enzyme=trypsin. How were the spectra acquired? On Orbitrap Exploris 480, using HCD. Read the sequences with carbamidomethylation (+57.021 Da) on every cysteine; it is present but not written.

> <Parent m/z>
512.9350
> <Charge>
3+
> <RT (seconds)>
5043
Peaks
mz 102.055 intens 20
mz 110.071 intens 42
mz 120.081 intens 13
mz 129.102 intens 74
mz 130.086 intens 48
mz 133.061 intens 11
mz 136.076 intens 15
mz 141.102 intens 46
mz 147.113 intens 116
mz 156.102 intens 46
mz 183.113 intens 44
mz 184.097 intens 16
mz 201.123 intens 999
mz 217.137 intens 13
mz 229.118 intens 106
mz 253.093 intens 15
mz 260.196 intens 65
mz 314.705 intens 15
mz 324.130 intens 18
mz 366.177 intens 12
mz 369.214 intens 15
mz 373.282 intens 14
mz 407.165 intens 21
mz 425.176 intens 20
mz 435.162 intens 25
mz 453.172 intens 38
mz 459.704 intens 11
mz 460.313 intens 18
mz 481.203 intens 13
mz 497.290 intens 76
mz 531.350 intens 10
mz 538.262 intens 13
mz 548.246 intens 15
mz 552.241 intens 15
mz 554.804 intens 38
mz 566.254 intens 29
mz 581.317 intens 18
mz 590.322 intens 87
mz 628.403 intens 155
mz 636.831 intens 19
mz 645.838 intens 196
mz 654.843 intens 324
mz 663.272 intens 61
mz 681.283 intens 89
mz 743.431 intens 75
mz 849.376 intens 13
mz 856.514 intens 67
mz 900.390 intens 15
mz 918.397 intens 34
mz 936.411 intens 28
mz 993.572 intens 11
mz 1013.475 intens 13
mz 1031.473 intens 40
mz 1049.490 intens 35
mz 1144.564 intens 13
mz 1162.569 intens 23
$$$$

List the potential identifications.
DIEADHLDPASLLK, 0.99

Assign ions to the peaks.
102.055  E immonium
110.071  H immonium
129.102  y1-H2O
130.086  y1-NH3
147.113  y1
201.123  a2
229.118  b2
253.093  int. DH
260.196  y2
314.705  y6^2
324.130  int. ADH
366.177  int. DHL
369.214  int. PASL
373.282  y3
453.172  int. EADH
460.313  y4
481.203  int. DHLD
497.290  y9^2
531.350  y5
554.804  y10^2
581.317  y11-H2O^2
590.322  y11^2
628.403  y6
645.838  y12-H2O^2
654.843  y12^2
663.272  b6-H2O
681.283  b6
743.431  y7
856.514  y8
993.572  y9

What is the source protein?
Glucosamine-6-phosphate deaminase (nagB_3, A0A6N2WFS4, Bacteroides intestinalis), residues 257 to 270; the same sequence is also encoded elsewhere (other genes: 1).